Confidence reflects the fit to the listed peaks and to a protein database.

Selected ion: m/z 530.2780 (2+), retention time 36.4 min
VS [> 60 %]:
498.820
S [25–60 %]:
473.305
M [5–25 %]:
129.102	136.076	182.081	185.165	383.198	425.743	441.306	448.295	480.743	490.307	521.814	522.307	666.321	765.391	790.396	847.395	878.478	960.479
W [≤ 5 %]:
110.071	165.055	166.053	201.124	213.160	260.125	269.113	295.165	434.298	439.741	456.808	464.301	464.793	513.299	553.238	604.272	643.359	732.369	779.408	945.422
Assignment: VLDKHGDIY
How sure: 99%
Elemental formula: C48H74N12O15; Mass error: +1.7 ppm; Share of listed intensity explained: 27%; Bonds covered: 6 of 8; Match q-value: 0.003; Organism: Homo sapiens; Observed mass: 1058.541 Da
Labelled peaks:
847.395 y7
185.165 a2
765.391 b7
383.198 b7^2+
182.081 y1
136.076 immonium Y
960.479 y8
480.743 y8^2+
878.478 b8
604.272 y5
213.160 b2
732.369 y6
439.741 b8^2+
110.071 immonium H
295.165 y2

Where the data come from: The sample is from Homo sapiens. Experimental condition: extract: HLA-I bound peptides (immunoprecipitation). No digest: the peptides were measured without adding a protease. MS instrument: Orbitrap Fusion Lumos | fragmentation: HCD.